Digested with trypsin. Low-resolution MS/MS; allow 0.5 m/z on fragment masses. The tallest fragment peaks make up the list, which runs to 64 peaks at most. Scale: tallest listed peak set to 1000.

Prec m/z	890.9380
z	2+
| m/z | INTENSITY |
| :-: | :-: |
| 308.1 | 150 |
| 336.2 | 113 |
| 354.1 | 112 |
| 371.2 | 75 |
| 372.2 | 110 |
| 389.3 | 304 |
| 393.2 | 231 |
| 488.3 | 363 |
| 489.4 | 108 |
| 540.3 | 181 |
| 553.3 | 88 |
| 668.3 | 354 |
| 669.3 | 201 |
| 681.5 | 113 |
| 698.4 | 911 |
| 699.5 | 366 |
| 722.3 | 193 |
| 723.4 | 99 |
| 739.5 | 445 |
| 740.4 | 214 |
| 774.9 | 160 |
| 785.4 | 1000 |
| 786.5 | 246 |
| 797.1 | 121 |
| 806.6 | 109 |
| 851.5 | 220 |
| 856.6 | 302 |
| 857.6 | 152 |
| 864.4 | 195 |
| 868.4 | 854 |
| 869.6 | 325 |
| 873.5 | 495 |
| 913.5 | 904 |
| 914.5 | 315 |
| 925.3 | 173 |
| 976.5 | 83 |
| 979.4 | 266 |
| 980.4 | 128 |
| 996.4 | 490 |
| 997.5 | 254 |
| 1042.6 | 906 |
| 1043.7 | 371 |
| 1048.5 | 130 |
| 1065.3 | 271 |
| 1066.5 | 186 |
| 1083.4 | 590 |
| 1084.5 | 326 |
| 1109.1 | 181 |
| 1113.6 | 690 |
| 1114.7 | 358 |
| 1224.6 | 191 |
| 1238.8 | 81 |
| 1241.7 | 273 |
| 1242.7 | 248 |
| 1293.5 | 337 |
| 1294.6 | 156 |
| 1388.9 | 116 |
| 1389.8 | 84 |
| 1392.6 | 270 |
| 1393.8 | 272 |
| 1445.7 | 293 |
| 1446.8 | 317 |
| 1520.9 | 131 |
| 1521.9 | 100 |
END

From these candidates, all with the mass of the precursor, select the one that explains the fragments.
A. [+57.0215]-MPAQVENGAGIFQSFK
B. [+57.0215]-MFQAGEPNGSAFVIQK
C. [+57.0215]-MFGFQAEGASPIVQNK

C = [+57.0215]-MFGFQAEGASPIVQNK.

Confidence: 90%
What each peak is:
308.1 → a2
336.2 → b2
371.2 → y3-H2O
372.2 → y3-NH3
389.3 → y3
393.2 → b3
488.3 → y4
489.4 → y4 iso1
540.3 → b4
668.3 → b5
669.3 → b5 iso1
681.5 → y6-NH3
698.4 → y6
699.5 → y6 iso1
722.3 → b6-NH3
739.5 → b6
740.4 → b6 iso1
785.4 → y7
786.5 → y7 iso1
797.1 → y15++
851.5 → b7-NH3
856.6 → y8
857.6 → y8 iso1
868.4 → b7
869.6 → b7 iso1
913.5 → y9
914.5 → y9 iso1
925.3 → b8
979.4 → b9-NH3
980.4 → b9-NH3 iso1
996.4 → b9
997.5 → b9 iso1
1042.6 → y10
1043.7 → y10 iso1
1083.4 → b10
1084.5 → b10 iso1
1113.6 → y11
1114.7 → y11 iso1
1224.6 → y12-NH3
1241.7 → y12
1242.7 → y12 iso1
1293.5 → b12
1294.6 → b12 iso1
1392.6 → b13
1445.7 → y14
1446.8 → y14 iso1